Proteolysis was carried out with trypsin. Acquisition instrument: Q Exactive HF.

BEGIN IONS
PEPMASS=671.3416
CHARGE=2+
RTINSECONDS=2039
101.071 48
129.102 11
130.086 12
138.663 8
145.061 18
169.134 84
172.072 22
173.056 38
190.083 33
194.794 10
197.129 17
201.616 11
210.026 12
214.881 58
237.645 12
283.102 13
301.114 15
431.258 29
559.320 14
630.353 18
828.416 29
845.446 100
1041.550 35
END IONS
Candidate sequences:
1. DGQPVNTAQGNLK	99%
Monoisotopic mass: 1340.6684 Da
Mass error: +0.2 ppm
Explained intensity: 78%
Peak labels: 845.446 [y8], 169.134 [int(PV-CO)], 101.071 [imm. Q], 173.056 [b2], 1041.550 [y10], 431.258 [y4], 828.416 [y8-NH3], 172.072 [int(GN)], 145.061 [a2], 630.353 [y6], 197.129 [int(PV)], 301.114 [b3], 559.320 [y5], 283.102 [b3-H2O], 130.086 [y1-NH3], 129.102 [y1-H2O]